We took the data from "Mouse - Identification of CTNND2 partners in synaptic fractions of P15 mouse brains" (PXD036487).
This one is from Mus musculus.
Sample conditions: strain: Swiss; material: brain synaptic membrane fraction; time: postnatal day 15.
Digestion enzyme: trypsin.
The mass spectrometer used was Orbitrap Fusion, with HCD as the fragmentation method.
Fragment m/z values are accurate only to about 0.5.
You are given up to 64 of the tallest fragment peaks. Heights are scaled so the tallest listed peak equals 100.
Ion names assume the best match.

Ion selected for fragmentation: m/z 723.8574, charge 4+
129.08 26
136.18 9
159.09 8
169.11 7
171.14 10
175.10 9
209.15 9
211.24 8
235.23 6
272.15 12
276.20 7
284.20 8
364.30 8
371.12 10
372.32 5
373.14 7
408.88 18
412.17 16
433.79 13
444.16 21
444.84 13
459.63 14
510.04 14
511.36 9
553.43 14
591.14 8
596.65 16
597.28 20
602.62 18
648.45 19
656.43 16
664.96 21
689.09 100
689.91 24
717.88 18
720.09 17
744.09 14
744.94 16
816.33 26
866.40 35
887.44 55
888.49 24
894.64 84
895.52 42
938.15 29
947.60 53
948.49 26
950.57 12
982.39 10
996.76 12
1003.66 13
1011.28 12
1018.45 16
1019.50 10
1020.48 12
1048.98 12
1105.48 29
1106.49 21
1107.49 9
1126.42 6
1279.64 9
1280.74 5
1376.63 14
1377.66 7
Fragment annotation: 129.08 a1 | 175.10 y1 | 364.30 b7-H2O++ | 408.88 b8++ | 433.79 y8++ | 444.16 b9++ | 510.04 b10++ | 553.43 b11++ | 596.65 y17+++ | 648.45 b6 | 689.09 y13++ | 816.33 b8 | 866.40 y8 | 887.44 b9 | 888.49 b9 iso1 | 894.64 y17++ | 938.15 y18++ | 1003.66 y19++ | 1018.45 b10 | 1019.50 b10 iso1 | 1105.48 b11 | 1106.49 b11 iso1 | 1279.64 y12 | 1280.74 y12 iso1 | 1376.63 y13 | 1377.66 y13 iso1
Best candidate: RSFLGSPAAMSPADQPPSTQPLAEGSHR (prob. 90%)
PTMs: none
Calculated mass: 2891.3984 Da
Error: +0.7 ppm
Backbone bonds with an ion: 9 of 27
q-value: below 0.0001